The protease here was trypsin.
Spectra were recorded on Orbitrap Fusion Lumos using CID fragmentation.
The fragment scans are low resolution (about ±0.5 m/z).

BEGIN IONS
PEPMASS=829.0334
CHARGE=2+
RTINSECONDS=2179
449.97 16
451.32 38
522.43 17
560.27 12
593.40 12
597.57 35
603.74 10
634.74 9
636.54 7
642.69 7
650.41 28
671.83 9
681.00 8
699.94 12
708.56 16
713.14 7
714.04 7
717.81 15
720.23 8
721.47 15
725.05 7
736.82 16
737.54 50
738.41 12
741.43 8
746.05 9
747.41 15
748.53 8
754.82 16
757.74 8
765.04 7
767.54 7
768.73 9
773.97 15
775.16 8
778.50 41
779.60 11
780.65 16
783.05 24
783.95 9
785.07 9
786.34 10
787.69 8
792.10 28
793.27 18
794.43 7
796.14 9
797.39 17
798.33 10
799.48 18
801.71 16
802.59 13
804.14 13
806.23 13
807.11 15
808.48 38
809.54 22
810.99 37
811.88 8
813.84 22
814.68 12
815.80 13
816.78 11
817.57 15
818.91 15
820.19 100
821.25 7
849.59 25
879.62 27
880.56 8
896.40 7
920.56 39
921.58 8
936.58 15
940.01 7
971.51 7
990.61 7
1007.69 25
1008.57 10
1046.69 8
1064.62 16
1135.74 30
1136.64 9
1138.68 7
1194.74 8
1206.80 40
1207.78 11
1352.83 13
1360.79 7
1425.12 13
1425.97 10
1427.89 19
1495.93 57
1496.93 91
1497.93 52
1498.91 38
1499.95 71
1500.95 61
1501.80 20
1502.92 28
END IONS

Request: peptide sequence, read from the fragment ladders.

Charge 2+ and m/z 829.0334 put the neutral mass of the precursor at 1656.052 Da.

y series (read from the C-terminus; start 19.018, water plus a proton):
y1 451.32: +432.30 = K(+304.21)
y2 522.43: +71.11 = A
y3 593.40: +70.97 = A
y4 650.41: +57.01 = G
y5 721.47: +71.06 = A
y6 778.50: +57.03 = G
y7 849.59: +71.09 = A
y8 920.56: +70.97 = A
End of the y ladder to MH+: 736.50 = K(+304.21) with the terminal +304.21

Reading the b ions from the N-terminus, with a proton (1.007) as the start:
b1 737.54: +736.53 = K(+304.21) with the terminal +304.21
b2 808.48: +70.94 = A
b3 879.62: +71.14 = A
b4 936.58: +56.96 = G
b5 1007.69: +71.11 = A
b6 1064.62: +56.93 = G
b7 1135.74: +71.12 = A
b8 1206.80: +71.06 = A
Remainder from the last b ion to MH+ minus water: 432.25 = K(+304.21)

The matching sequence is [TMTpro]-K[TMTpro]AAGAGAAK[TMTpro], which has a calculated mass of 1656.050 Da.

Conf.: secure, 99%
Annotated peaks: 451.32 y1, 522.43 y2, 593.40 y3, 650.41 y4, 721.47 y5, 737.54 b1, 738.41 b1 13C, 778.50 y6, 779.60 y6 13C, 780.65 a2, 808.48 b2, 809.54 b2 13C, 820.19 prec-H2O++, 849.59 y7, 879.62 b3, 880.56 b3 13C, 920.56 y8, 921.58 y8 13C, 936.58 b4, 990.61 b5-NH3, 1007.69 b5, 1008.57 b5 13C, 1046.69 b6-H2O, 1064.62 b6, 1135.74 b7, 1136.64 b7 13C, 1206.80 b8, 1207.78 b8 13C